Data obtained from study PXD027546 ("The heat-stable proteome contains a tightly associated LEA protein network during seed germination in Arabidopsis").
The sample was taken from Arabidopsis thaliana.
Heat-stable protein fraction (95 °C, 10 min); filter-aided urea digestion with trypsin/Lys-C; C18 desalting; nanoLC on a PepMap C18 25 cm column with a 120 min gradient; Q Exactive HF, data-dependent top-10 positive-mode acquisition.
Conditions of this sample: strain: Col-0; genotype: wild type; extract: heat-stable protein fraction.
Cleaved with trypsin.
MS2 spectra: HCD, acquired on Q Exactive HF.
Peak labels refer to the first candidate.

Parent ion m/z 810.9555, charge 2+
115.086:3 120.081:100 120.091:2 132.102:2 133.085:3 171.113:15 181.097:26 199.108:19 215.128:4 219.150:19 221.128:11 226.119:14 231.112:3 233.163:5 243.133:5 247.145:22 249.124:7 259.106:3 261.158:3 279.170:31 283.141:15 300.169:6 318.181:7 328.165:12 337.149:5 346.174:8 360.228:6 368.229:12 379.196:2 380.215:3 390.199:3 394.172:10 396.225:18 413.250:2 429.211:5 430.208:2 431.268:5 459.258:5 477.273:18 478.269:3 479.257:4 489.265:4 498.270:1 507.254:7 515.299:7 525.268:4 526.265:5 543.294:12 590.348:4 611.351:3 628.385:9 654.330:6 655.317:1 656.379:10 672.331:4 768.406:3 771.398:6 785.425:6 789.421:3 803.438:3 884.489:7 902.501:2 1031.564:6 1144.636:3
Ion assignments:
- 132.10: y1 +L
- 279.17: y2 +F
- 380.22: y3 +T
- 477.27: y4 +P
- 590.35: y5 +L
- 247.15: b2 +FV
- 360.23: b3 +I
- 489.27: b4 +E
- 771.40: b7 +PQG
- 884.49: b8 +L
- 1031.56: b9 +F
- 1144.64: b10 +L
- 261.16: y2-H2O
- 459.26: y4-H2O
- 219.15: a2
- 171.11: int. GL
- 181.10: int. PT-H2O
- 199.11: int. PT
- 221.13: int. TF-CO
- 226.12: int. PQ
- 231.11: int. TF-H2O
- 243.13: int. IE
- 249.12: int. TF
- 283.14: int. PQG
- 318.18: int. GLF
- 328.17: int. PTF-H2O
- 346.17: int. PTF
- 396.23: int. PQGL
- 431.27: int. GLFL
- 543.29: int. PQGLF
- 656.38: int. PQGLFL
- 120.08: F immonium
Call: FVIEPQGLFLPTFL
ID confidence: near certain
Modified residues: none | Chemical formula: C82H121N15O19 | Theoretical neutral mass: 1619.8963 Da | Mass error: +0.1 ppm | Intensity explained: 76% | Cleavages seen: 10 of 13 | Organism: Arabidopsis thaliana | Precursor neutral mass: 1619.896 Da | Residues whose order the peaks leave open: F1-V2, P5-G7